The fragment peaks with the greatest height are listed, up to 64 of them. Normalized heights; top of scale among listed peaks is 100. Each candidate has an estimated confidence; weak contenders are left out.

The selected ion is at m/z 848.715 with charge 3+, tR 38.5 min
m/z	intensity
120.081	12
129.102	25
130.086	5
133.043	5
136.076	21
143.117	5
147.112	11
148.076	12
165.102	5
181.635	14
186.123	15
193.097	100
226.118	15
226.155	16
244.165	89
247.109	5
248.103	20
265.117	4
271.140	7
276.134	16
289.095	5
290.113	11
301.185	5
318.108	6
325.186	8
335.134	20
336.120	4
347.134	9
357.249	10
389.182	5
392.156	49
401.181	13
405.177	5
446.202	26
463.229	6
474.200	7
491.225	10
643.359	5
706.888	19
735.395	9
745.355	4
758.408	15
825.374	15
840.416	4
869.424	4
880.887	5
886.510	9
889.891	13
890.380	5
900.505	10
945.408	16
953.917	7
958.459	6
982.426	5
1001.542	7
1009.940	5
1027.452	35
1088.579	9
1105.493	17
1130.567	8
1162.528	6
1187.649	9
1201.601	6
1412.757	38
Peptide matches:
1) (cam)-YNGVFQEC(cam)C(cam)QAEDKGAC(cam)LLPK | 75%
Observed mass: 2543.123 Da
Fragment annotation: imm(F) at 120.081 | y1-H2O at 129.102 | y1-NH3 at 130.086 | imm(C(cam)) at 133.043 | imm(Y) at 136.076 | y1 at 147.112 | internal KG at 186.123 | a1 at 193.097 | y2-H2O at 226.155 | y2 at 244.165 | internal NGV at 271.140 | internal FQ at 276.134 | internal C(cam)Q at 289.095 | b2-NH3 at 318.108 | b2 at 335.134 | y3 at 357.249 | b3 at 392.156 | internal FQE at 405.177 | a4 at 463.229 | b4-NH3 at 474.200 | b4 at 491.225 | y13^2+ at 745.355 | y7 at 758.408 | y14^2+ at 825.374 | y15-H2O^2+ at 880.887 | y8 at 886.510 | y15^2+ at 889.891 | y16-NH3^2+ at 945.408 | y16^2+ at 953.917 | y9 at 1001.542 | y17^2+ at 1027.452 | y19^2+ at 1105.493 | y10 at 1130.567 | y20^2+ at 1162.528 | y11 at 1201.601

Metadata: The sample is from Mus musculus. Sample conditions: material: keratinocytes; genotype: Cre-inducible TurboID-MAP3K1 transgenic. Protein digestion was performed with trypsin. Spectra from Orbitrap Eclipse, fragmentation method HCD.